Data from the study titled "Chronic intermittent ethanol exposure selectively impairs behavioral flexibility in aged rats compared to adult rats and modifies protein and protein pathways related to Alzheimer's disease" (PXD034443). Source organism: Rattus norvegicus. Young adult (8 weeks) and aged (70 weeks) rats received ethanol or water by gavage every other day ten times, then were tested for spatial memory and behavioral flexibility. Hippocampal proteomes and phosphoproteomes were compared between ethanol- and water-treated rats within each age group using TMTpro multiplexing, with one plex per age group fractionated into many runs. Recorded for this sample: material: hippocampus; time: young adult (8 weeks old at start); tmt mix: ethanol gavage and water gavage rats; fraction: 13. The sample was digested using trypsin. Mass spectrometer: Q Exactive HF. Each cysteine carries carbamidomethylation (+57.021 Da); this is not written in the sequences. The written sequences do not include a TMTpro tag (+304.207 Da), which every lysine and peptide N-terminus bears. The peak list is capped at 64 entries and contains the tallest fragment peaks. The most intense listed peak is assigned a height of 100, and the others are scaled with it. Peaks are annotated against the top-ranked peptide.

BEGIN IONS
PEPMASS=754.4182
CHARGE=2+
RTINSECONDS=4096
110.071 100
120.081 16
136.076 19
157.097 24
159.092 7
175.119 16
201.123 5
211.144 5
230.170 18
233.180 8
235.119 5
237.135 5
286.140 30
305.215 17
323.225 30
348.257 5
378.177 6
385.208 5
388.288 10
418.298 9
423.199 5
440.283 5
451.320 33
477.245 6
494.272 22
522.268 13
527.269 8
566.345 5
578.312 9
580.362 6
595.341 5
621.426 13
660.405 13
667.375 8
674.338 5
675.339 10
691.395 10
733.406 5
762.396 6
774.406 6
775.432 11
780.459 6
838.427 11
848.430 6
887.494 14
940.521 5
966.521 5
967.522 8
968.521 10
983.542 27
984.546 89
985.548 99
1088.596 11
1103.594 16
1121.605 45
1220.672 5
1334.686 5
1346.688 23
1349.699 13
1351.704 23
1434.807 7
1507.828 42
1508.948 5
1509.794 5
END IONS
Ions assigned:
175.119  y1 +R
660.405  y6
775.432  y7 +D
1088.596  y10 +VVD
733.406  b4
848.430  b5 +D
1507.828  p
305.215  cleaved tag
Shortlist:
- DVVDDVSVSLR [90%]
Mods: only the fixed ones
Molecular formula: C58[13C]7H111N15[15N]2O23
Theoretical neutral mass: 1506.8214 Da
Cleavages seen: 4 of 10
Protein match: Rho-related BTB domain containing 2 (Rhobtb2, A0ABK0KXC8)
Species: Rattus norvegicus